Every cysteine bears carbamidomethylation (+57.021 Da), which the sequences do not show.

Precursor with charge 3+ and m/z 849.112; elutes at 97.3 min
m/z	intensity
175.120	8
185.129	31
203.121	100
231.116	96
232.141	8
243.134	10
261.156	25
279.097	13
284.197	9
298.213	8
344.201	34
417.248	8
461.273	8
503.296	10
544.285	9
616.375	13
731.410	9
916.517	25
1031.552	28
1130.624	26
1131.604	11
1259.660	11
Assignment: MVLALESPTSGSIEVDGKDIASLGR 0.90
Modifications: none; Chemical formula: C108H185N29O39S; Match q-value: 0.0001; Precursor neutral mass: 2544.314 Da; Order taken from the database: M1-V2, A4-I13, G17-K18, A21-L23
Annotated peaks:
175.120,y1
232.141,y2
503.296,y5
616.375,y6
731.410,y7
916.517,y9
1031.552,y10
1130.624,y11
1259.660,y12
231.116,b2
344.201,b3
203.121,a2
185.129,internal LA
243.134,internal LE
284.197,internal VLA
298.213,internal LAL

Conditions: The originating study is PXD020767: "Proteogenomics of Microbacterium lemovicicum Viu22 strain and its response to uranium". Derived from Microbacterium sp. LEw-1055. Protein digestion was performed with trypsin. The measurements were made on Q Exactive HF.